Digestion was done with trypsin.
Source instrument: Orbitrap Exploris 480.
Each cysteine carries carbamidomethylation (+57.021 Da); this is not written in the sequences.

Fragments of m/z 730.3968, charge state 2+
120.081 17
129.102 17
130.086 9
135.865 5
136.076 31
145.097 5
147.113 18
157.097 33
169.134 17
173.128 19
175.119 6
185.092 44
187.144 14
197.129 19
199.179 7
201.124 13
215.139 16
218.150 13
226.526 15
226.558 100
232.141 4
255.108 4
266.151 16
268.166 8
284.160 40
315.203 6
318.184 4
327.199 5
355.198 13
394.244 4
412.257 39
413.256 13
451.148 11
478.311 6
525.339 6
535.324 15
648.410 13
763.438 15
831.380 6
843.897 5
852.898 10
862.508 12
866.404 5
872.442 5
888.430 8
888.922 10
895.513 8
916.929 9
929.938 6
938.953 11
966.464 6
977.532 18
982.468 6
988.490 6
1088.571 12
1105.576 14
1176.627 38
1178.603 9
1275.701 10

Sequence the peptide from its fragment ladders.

Since the precursor at m/z 730.3968 has charge 2+, its neutral mass is 1458.779 Da.

From a start of water plus a proton (19.018), the y ions read from the C-terminal end:
y1 147.113: +128.095 = K
y2 218.150: +71.037 = A
y(n) 535.324: +317.174 = a gap, left open
y(n) 648.410: +113.086 = L/I
y(n) 763.438: +115.028 = D
y(n) 862.508: +99.070 = V
y(n) 977.532: +115.024 = D
y(n) 1176.627: +199.095 = a gap, perhaps A + Q
y(n) 1275.701: +99.074 = V
Spacing between the final y ion and MH+: 184.09 = a gap, perhaps P + S

b series from the N-terminal end, starting value H+ (1.007):
b2 185.092: +184.085 = a gap, perhaps P + S
b3 284.160: +99.068 = V
b4 355.198: +71.038 = A

From b 355.198, y 977.532 and the neutral mass: 128.06 = Q

These steps get as far as [184.085]VAQDVDL[317.174]AK, leaving the gaps open. Read L as L or I.

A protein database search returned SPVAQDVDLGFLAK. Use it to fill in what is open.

SP accounts for the 184.085 gap (calc. 184.085).
GFL accounts for the 317.174 gap (calc. 317.174).
Total: 1458.772 Da calculated, 1458.779 Da from the precursor.

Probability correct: 99%
Fragment annotation:
120.08  imm(F)
129.10  y1-H2O
130.09  y1-NH3
147.11  y1
157.10  a2
169.13  PV-CO internal
185.09  b2
197.13  PV internal
201.12  y2-NH3
218.15  y2
266.15  b3-H2O
268.17  PVA internal
284.16  b3
318.18  LGF internal
355.20  b4
535.32  y5
648.41  y6
763.44  y7
862.51  y8
977.53  y9
1088.57  y10-NH3
1176.63  y11
1275.70  y12